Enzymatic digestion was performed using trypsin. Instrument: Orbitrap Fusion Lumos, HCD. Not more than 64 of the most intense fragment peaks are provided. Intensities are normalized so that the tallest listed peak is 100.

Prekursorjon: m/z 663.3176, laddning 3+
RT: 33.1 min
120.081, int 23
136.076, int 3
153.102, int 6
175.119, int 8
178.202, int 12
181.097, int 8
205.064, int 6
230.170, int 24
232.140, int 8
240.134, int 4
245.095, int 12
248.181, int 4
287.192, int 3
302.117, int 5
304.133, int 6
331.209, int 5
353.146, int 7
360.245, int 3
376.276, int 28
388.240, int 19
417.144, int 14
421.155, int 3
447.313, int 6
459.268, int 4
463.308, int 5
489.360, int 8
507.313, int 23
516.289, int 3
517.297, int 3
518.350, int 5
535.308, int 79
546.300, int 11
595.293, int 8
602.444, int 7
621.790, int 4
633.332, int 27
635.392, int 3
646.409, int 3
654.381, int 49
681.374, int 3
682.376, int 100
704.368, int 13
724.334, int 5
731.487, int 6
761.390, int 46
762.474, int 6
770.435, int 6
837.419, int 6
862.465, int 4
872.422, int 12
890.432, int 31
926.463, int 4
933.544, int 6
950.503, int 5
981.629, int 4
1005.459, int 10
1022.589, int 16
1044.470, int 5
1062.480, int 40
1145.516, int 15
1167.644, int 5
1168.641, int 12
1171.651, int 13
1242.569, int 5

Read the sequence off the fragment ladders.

The precursor sits at m/z 663.3176 with charge 3+, so the neutral mass is 1986.931 Da.

Take water plus a proton (19.018) as the start and read the y series from the C-terminus:
y1 175.119: +156.101 = R
y2 232.140: +57.021 = G
y3 331.209: +99.069 = V
y4 459.268: +128.059 = Q
y5 546.300: +87.032 = S
y6 633.332: +87.032 = S
y7 704.368: +71.036 = A
y8 761.390: +57.022 = G
y9 890.432: +129.042 = E
y10 1005.459: +115.027 = D
y11 1062.480: +57.021 = G
End of the y ladder to MH+: 925.46 = a gap (residues unknown)

b series, N-terminal residue first, counted from a proton (1.007):
b1 287.192: +286.185 = G with the terminal +229.16
b2 388.240: +101.048 = T
b3 535.308: +147.068 = F
b4 682.376: +147.068 = F
b6 926.463: +244.087 = a gap consistent with D + E, or M(+15.99) + P

Together the steps give [TMT6plex]-GTFF<gap 244.087>GDEGASSQVGR, with each open stretch written as its mass.

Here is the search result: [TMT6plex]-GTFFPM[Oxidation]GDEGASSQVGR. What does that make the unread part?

PM[Oxidation] weighs 244.088, for the gap of 244.087.
Peptide mass: 1986.931 Da (calculated).

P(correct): 0.99
Ions assigned: b4 at 682.376 | b3 at 535.308 | a4 at 654.381 | y8 at 761.390 | y11 at 1062.480 | y9 at 890.432 | y6 at 633.332 | cleaved tag at 230.170 | a3 at 507.313 | imm F at 120.081 | b2 at 388.240 | y12-CH4SO at 1145.516 | PM[Oxidation]GD internal at 417.144 | y7 at 704.368 | PM[Oxidation] internal at 245.095 | y9-H2O at 872.422 | y5 at 546.300 | y10 at 1005.459 | y1 at 175.119 | y2 at 232.140 | M[Oxidation]G internal at 205.064 | y11-H2O at 1044.470 | y13-CH4SO at 1242.569 | y3 at 331.209 | PM[Oxidation]G internal at 302.117 | y4 at 459.268 | b6 at 926.463 | b6-CH4SO at 862.465 | b3-H2O at 517.297 | a2 at 360.245 | b1 at 287.192
Likely also present: [TMT6plex]-YSDELLK[TMT6plex]/2 at m/z 663.39, with y1 at 376.276 | y2 at 489.360 | b3 at 595.293 | y3 at 602.444 | b4 at 724.334 | y4 at 731.487 | b5 at 837.419 | y6 at 933.544 | b6 at 950.503